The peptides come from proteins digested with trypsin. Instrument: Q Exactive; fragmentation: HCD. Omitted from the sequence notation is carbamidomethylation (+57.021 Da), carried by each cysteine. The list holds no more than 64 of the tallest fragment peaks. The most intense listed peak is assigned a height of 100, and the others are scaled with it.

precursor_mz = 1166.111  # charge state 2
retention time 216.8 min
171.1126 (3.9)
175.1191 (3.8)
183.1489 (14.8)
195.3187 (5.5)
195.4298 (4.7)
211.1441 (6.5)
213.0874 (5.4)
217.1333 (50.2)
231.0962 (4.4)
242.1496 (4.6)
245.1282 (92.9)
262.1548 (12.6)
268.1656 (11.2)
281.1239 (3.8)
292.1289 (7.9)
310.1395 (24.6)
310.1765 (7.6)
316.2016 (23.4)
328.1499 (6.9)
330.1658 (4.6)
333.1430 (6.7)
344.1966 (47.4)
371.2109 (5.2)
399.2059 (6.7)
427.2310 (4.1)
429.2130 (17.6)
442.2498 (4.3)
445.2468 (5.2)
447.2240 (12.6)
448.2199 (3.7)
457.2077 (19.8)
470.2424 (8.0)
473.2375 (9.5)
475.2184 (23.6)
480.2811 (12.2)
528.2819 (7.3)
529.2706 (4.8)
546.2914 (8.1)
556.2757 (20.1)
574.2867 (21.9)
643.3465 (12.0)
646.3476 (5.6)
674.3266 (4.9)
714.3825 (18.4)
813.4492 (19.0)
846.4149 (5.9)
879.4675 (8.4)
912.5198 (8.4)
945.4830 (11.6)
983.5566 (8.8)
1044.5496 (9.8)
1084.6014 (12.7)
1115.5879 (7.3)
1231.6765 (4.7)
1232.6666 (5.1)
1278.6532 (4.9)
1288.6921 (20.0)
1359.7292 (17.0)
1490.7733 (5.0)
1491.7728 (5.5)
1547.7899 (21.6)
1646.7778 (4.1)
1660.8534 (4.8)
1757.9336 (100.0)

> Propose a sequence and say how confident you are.
ETPFVPIGMAGFTAVVAYGLYK [confident, 99%]

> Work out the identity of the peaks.
- 1757.9336: y17+
- 245.1282: internal PF
- 217.1333: internal PF-CO
- 344.1966: internal PFV
- 310.1395: b3-H2O+
- 475.2184: b4+
- 574.2867: b5+
- 1547.7899: y15+
- 556.2757: b5-H2O+
- 1288.6921: y12+
- 457.2077: b4-H2O+
- 813.4492: y7+
- 714.3825: y6+
- 1359.7292: y13+
- 183.1489: internal PI-CO
- 1084.6014: y10+
- 447.2240: a4+
- 480.2811: y4+
- 643.3465: y5+
- 268.1656: internal PIG
- 983.5566: y9+
- 912.5198: y8+
- 879.4675: y17++
- 546.2914: a5+
- 470.2424: internal PIGMA
- 292.1289: internal AYG
- 310.1765: y2+
- 328.1499: b3+
- 399.2059: internal PIGM
- 211.1441: internal PI
- 1491.7728: y14+ M+1
- 213.0874: b2-H2O+
- 445.2468: internal TPFV
- 1490.7733: y14+
- 1231.6765: y11+
- 231.0962: b2+
- 171.1126: internal IG